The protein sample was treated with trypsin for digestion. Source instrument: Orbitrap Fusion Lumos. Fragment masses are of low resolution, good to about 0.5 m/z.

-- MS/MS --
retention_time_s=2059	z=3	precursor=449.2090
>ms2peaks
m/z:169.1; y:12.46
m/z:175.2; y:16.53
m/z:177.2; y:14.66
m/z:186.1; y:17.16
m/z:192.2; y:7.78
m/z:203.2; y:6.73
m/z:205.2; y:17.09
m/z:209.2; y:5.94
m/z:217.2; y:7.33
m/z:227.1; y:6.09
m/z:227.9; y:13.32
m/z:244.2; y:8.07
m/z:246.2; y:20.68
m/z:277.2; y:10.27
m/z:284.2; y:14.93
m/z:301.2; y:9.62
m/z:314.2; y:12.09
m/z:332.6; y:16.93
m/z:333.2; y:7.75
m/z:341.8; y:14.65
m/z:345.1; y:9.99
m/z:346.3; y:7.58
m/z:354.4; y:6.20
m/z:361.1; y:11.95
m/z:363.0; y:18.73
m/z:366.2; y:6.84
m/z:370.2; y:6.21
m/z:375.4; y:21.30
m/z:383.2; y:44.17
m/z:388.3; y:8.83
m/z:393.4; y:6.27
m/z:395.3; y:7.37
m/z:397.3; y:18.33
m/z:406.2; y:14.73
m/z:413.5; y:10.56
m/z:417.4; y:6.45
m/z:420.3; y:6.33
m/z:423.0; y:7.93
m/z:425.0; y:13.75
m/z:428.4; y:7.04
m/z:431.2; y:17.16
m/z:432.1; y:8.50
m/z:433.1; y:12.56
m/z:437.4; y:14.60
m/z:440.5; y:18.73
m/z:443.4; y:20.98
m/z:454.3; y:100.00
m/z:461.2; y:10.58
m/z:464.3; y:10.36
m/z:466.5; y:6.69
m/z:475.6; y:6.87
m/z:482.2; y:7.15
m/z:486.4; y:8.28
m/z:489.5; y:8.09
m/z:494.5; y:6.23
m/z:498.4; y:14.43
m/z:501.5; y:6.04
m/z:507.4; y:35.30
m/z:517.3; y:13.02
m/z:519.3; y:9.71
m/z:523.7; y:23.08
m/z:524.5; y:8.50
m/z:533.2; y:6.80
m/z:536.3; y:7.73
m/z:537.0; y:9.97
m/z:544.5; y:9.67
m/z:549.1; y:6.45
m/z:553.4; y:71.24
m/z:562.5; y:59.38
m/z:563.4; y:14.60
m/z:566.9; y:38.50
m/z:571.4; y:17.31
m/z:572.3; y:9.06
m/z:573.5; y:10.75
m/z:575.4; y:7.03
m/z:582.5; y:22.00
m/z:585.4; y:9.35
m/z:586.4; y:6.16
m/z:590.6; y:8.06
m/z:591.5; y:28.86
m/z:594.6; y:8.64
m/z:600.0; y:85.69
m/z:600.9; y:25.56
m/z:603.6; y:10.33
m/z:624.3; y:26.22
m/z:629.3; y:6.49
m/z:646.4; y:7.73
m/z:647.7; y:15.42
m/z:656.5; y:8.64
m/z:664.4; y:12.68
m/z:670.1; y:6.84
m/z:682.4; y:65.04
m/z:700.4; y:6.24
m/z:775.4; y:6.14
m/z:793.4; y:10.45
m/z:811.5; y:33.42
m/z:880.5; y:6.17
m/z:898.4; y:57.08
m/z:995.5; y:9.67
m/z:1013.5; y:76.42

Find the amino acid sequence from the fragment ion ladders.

The precursor at m/z 449.2090, charge 3+, has a neutral mass of 1344.605 Da.

y ladder (C-terminus first), start = water + proton (19.018):
y1 175.2: +156.2 = R
y2 246.2: +71.0 = A
y3 383.2: +137.0 = H
y4 454.3: +71.1 = A
y5 553.4: +99.1 = V
y6 682.4: +129.0 = E
y7 811.5: +129.1 = E
y8 898.4: +86.9 = S
y9 1013.5: +115.1 = D
End of the y ladder to MH+: 332.1 = residues left unassigned

From the N-terminus, the b series, with one proton (1.007) as its origin:
b2 205.2: +204.2 = a gap consistent with F + G, or G + M(+15.99)
b ion 793.4: +588.2 = residues left unassigned

Given the precursor mass, the b ion at 205.2 and the y ion at 1013.5 break bonds that are 127.9 apart: K/Q

Result: (204.2 Da)(K/Q)DSEEVAHAR, incomplete where a mass is shown.

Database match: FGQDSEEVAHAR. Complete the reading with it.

The gap of 204.2 is FG, calculated 204.090.
The whole peptide comes to 1344.606 Da, against 1344.605 measured.

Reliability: 0.99
Assignments:
m/z 175.2: y1
m/z 177.2: a2
m/z 192.2: y3(2+)
m/z 205.2: b2
m/z 227.9: y4(2+)
m/z 246.2: y2
m/z 277.2: y5(2+)
m/z 341.8: y6(2+)
m/z 366.2: y3-NH3
m/z 383.2: y3
m/z 388.3: b7-H2O(2+)
m/z 397.3: b7(2+) or y7-H2O(2+)
m/z 406.2: y7(2+)
m/z 431.2: b4-NH3
m/z 443.4: precursor-H2O(3+)
m/z 454.3: y4
m/z 482.2: b9(2+)
m/z 507.4: y9(2+)
m/z 517.3: b5-H2O
m/z 553.4: y5
m/z 571.4: y10(2+)
m/z 600.0: y11(2+)
m/z 664.4: b6 or y6-H2O
m/z 682.4: y6
m/z 775.4: b7-H2O
m/z 793.4: b7
m/z 811.5: y7
m/z 880.5: y8-H2O
m/z 898.4: y8
m/z 1013.5: y9